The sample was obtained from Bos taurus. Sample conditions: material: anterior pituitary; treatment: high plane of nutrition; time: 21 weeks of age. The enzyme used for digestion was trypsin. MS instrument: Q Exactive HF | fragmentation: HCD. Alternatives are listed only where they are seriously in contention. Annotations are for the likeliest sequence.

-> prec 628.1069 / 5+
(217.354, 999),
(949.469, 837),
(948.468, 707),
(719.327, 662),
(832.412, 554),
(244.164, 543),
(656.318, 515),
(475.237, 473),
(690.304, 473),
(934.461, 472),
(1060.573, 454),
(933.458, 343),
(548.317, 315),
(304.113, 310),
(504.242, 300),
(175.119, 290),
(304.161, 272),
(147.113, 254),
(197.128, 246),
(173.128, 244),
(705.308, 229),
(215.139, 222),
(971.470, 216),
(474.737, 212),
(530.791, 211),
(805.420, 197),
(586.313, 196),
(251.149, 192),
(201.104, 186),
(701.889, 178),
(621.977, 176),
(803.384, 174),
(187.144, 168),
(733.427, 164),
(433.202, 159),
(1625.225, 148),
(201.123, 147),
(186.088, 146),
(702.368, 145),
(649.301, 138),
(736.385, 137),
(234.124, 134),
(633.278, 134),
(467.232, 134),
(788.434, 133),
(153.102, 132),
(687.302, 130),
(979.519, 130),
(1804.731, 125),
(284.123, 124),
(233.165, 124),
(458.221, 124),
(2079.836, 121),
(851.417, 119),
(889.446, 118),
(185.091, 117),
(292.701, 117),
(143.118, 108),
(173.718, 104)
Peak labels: 175.119 y1, 304.161 y2, 433.202 y3, 504.242 y4, 633.278 y5, 690.304 y6, 803.384 y7, 971.470 y9, 251.149 b2, 656.318 b6, 832.412 b8-H2O, 933.458 b18-NH3^2, 284.123 internal PGE
Hits:
1) LHGQYGPPMFAAPGHALHPGEPALGEAEER (high, 90%)
Modified residues: none; Molecular formula: C140H206N40O41S; Explained intensity: 25%; Bond coverage: 10 of 29; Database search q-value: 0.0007; Protein: Microtubule associated protein 1A (MAP1A, A0A3Q1M9Z4); Protein positions: 1185-1214; Measured neutral mass: 3135.498 Da